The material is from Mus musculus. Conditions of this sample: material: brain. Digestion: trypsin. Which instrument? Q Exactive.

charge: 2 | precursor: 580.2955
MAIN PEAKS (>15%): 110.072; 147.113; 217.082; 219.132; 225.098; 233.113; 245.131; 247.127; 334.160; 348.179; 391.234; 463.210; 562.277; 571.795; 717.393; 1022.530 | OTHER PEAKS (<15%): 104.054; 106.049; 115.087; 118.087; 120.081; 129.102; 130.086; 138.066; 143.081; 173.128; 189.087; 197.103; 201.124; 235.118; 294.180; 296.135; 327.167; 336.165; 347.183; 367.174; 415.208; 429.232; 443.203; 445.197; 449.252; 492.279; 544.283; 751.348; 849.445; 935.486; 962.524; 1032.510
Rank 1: HSAFPQTPFK (confidence 0.90)
PTMs: none; Molecular formula: C55H78N14O14; Calculated monoisotopic mass: 1158.5822 Da; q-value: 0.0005; Source protein: Potassium voltage-gated channel subfamily A member 3 (Kcna3, P16390); Protein's organism: Mus musculus; Observed mass: 1158.576 Da; Cleavage: one end was not made by the enzyme; Stretches of unproven order: P5-Q6
Peak identities: {"110.072": "Imm-H", "120.081": "Imm-F", "129.102": "y_1-H2O", "130.086": "y_1-NH3", "147.113": "y_1", "197.103": "a_2", "225.098": "b_2", "294.180": "y_2", "296.135": "b_3", "327.167": "int PQT", "391.234": "y_3", "415.208": "a_4", "443.203": "b_4", "492.279": "y_4", "717.393": "y_6", "751.348": "b_7-H2O", "1022.530": "y_9"}